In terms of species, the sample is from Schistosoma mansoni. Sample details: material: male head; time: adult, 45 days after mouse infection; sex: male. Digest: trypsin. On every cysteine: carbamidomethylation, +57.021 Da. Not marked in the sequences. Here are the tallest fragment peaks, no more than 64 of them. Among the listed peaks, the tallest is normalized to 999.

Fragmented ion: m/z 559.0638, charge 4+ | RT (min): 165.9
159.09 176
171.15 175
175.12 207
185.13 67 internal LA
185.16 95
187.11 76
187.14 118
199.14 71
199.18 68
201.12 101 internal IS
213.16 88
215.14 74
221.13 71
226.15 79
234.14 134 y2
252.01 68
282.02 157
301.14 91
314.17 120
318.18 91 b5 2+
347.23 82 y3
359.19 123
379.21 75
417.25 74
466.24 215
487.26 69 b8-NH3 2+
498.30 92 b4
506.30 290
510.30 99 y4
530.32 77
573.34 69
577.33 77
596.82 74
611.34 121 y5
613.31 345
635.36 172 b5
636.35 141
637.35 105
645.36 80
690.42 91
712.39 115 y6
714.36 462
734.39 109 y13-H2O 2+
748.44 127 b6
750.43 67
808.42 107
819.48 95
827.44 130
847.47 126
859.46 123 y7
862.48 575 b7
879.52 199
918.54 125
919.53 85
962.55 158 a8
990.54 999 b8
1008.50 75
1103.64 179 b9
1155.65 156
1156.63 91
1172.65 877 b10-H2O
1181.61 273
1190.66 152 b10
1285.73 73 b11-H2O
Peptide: LRLDHLNQISLAFTTYLSK (0.99)
Bond coverage: 13 of 18
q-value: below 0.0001
Source protein: Voltage-dependent anion-selective channel protein 1 (G4VN15)
Location: 236-254
Organism: Schistosoma mansoni